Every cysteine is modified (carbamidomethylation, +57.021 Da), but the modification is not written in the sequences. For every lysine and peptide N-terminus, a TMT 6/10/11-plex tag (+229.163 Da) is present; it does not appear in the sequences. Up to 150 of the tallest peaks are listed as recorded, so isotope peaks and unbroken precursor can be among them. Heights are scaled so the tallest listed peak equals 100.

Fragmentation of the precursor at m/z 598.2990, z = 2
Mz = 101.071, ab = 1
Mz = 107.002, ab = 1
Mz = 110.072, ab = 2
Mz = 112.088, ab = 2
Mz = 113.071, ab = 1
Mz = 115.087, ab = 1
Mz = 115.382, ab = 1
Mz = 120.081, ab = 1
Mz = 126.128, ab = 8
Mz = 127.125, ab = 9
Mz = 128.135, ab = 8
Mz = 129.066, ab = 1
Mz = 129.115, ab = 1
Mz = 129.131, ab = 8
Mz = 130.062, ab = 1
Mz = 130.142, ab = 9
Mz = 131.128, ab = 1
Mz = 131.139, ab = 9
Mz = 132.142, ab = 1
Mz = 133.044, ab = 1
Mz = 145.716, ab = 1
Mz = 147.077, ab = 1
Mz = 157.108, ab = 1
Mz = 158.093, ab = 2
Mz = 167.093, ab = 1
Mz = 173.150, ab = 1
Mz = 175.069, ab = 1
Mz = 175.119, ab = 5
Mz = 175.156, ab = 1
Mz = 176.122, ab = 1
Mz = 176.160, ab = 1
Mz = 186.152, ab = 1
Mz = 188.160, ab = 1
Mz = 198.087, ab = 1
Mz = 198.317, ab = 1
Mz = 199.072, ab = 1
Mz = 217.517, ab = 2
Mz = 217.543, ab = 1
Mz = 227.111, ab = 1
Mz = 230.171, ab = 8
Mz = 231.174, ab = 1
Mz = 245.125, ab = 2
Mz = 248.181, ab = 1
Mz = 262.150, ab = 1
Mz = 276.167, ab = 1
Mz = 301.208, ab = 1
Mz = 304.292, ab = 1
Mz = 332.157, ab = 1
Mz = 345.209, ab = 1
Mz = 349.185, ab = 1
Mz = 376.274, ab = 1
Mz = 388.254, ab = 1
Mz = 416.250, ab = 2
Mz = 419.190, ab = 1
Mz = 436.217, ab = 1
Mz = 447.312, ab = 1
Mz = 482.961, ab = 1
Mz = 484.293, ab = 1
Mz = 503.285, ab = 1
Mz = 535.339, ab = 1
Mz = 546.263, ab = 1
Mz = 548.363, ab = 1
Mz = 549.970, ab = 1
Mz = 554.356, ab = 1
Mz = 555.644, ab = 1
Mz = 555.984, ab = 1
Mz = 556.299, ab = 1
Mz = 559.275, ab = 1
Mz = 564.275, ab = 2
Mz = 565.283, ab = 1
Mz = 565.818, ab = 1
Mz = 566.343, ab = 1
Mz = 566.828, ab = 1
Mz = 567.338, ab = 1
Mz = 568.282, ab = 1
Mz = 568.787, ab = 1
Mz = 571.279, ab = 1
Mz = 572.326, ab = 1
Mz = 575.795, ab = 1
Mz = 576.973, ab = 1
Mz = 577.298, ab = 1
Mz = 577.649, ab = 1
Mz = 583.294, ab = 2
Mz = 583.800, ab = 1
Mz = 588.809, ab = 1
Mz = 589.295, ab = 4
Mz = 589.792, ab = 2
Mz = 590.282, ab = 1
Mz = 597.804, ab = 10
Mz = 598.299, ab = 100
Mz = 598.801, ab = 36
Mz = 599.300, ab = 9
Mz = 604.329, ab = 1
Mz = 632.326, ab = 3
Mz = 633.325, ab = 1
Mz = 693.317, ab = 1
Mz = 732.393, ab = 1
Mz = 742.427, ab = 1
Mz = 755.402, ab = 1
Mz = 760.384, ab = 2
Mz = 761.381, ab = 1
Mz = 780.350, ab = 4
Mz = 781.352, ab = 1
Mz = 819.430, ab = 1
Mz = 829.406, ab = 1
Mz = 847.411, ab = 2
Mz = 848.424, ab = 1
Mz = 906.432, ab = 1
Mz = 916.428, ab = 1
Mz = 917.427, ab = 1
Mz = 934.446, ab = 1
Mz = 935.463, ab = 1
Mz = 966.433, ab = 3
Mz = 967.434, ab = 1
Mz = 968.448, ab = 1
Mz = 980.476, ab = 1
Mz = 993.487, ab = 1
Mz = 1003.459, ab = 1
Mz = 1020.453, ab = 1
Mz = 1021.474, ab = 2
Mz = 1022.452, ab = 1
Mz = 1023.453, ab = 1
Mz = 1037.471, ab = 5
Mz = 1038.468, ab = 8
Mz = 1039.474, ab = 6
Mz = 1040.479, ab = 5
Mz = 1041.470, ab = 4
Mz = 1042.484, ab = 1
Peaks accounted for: Q immonium = 101.071 | R-17 immonium = 112.088 | reporter = 126.128 | reporter = 127.125 | reporter = 128.135 | R immonium = 129.115 | reporter = 129.131 | reporter = 130.142 | reporter = 131.139 | reporter 13C = 132.142 | y1-18 = 157.108 | y1-17 = 158.093 | y1 = 175.119 | y1 13C = 176.122 | tag ion = 230.171 | tag ion 13C = 231.174 | y2-17 = 245.125 | y2 = 262.150 | y3-17 = 332.157 | y3 = 349.185 | a1 = 388.254 | b1 = 416.250 | y4-17 = 419.190 | y4 = 436.217 | b2 = 503.285 | y5-18 = 546.263 | y5 = 564.275 | y5 13C = 565.283 | prec-18^2 = 589.295 | prec-18^2 13C = 589.792 | prec^2 = 598.299 | prec^2 13C = 598.801 | prec^2 13C2 = 599.300 | a3 = 604.329 | b3 = 632.326 | b3 13C = 633.325 | y6 = 693.317 | a4 = 732.393 | b4 = 760.384 | b4 13C = 761.381 | y7 = 780.350 | y7 13C = 781.352 | b5-18 = 829.406 | b5 = 847.411 | b6-18 = 916.428 | b6-18 13C = 917.427 | b6 = 934.446 | a7 = 993.487 | b7-18 = 1003.459 | b7 = 1021.474
Proposed peptides:
  WSEQSSSR [99%]
PTMs: only the fixed ones | Molecular formula: C47[13C]4H79N14[15N]O18 | Precursor error: +0.2 ppm | Share of listed intensity explained: 76% | Bonds covered: 7 of 7 | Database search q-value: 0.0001 | Organism: Rattus norvegicus

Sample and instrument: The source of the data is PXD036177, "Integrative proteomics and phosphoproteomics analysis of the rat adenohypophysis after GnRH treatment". The sample was prepared from Rattus norvegicus. The sample was digested using trypsin. Instrument used: Q Exactive HF. Fragmentation used: HCD.